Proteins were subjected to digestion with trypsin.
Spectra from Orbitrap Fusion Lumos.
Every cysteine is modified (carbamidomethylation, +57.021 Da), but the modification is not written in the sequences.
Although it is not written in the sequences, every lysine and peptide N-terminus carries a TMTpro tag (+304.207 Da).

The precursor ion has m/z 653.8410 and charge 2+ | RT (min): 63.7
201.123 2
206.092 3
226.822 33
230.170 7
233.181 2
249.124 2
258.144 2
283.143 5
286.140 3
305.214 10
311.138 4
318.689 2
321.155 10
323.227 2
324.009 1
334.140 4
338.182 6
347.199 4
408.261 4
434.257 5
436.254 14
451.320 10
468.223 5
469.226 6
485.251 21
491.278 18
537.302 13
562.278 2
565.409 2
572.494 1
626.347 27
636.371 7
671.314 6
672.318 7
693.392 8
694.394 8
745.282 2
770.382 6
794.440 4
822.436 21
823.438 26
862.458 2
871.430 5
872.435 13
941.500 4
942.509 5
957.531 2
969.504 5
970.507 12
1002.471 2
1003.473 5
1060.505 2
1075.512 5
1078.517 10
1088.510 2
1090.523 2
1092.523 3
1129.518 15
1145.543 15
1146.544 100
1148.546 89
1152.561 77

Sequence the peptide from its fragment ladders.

The neutral mass calculated from the precursor m/z 653.8410 and charge 2+ is 1305.667 Da.

The y-ion series, read from the C-terminus, with a start of 19.018 (water plus a proton):
y2 338.182: +319.164 = a mass that would fit R + Y
y3 485.251: +147.069 = F
y 671.314: +186.063 = a mass that would fit W, or A + D, or E + G
y 770.382: +99.068 = V
y 871.430: +101.048 = T
From the final y ion to the full peptide (MH+): 435.24 = M with the terminal +304.21

With a proton (1.007) as the starting point, the b ladder from the N-terminus reads:
b1 436.254: +435.247 = M with the terminal +304.21
b2 537.302: +101.048 = T
b3 636.371: +99.069 = V
b4 693.392: +57.021 = G
b5 822.436: +129.044 = E
b6 969.504: +147.068 = F
(MH+ - H2O) less the final b ion: 319.16 = a mass that would fit R + Y

Together the steps give MTVGEF[319.164 Da], with each open stretch written as its mass.

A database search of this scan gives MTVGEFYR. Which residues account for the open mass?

- YR: calculated 319.164, observed 319.164
Calculated mass 1305.671 Da; observed 1305.667 Da.

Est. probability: 0.99
Peak identities: y2 +YR (338.182), y3 +F (485.251), y5 +GE (671.314), y6 +V (770.382), y7 +T (871.430), b1 +M (436.254), b2 +T (537.302), b3 +V (636.371), b4 +G (693.392), b5 +E (822.436), b6 +F (969.504), y2-NH3 (321.155), y3-NH3 (468.223), a1 (408.261), a5 (794.440), cleaved tag (305.214)